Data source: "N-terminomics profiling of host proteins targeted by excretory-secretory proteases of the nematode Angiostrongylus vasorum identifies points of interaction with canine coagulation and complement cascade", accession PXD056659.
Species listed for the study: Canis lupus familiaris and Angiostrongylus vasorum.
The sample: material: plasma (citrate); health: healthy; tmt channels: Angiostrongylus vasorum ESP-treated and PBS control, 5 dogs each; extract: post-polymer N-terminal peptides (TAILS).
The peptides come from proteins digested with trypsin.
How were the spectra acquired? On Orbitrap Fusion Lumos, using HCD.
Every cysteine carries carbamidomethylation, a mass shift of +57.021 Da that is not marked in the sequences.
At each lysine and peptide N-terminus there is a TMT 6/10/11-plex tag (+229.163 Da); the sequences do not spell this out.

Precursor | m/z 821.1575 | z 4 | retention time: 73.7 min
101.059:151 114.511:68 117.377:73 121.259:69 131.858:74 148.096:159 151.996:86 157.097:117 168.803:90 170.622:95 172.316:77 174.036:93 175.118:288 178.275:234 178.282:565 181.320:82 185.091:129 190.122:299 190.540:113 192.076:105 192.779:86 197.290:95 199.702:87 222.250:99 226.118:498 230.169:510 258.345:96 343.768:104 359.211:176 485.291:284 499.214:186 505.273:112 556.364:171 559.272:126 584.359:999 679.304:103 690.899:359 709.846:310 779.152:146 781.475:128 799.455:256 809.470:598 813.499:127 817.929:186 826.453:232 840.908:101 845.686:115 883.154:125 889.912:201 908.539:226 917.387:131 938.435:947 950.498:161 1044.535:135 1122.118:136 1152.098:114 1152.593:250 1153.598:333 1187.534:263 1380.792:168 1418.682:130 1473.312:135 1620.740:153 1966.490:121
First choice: SPAVPQVPSGQEPSASDCMFGNGKGYR 0.90
Mods: only the fixed ones | Elemental formula: C135[13C]8H223N37[15N]2O45S2 | Bonds covered: 9 of 26 | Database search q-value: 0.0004
Labelled peaks:
101.059 151 ?
114.511 68 ?
117.377 73 ?
121.259 69 ?
131.858 74 ?
148.096 159 ?
151.996 86 ?
157.097 117 ?
168.803 90 ?
170.622 95 ?
172.316 77 ?
174.036 93 ?
175.118 288 y_1
178.275 234 ?
178.282 565 ?
181.320 82 ?
185.091 129 ?
190.122 299 ?
190.540 113 ?
192.076 105 ?
192.779 86 ?
197.290 95 ?
199.702 87 ?
222.250 99 ?
226.118 498 ?
230.169 510 intact tag
258.345 96 ?
343.768 104 ?
359.211 176 ?
485.291 284 b_3
499.214 186 internal PSGQE
505.273 112 ?
556.364 171 a_4
559.272 126 ?
584.359 999 b_4
679.304 103 ?
690.899 359 ?
709.846 310 y_10++
779.152 146 ?
781.475 128 a_6
799.455 256 ?
809.470 598 b_6
813.499 127 ?
817.929 186 ?
826.453 232 ?
840.908 101 ?
845.686 115 ?
883.154 125 ?
889.912 201 y_14++
908.539 226 b_7
917.387 131 ?
938.435 947 y_15++
950.498 161 ?
1044.535 135 ?
1122.118 136 ?
1152.098 114 ?
1152.593 250 ?
1153.598 333 ?
1187.534 263 y_20++
1380.792 168 ?
1418.682 130 y_10
1473.312 135 ?
1620.740 153 y_12
1966.490 121 ?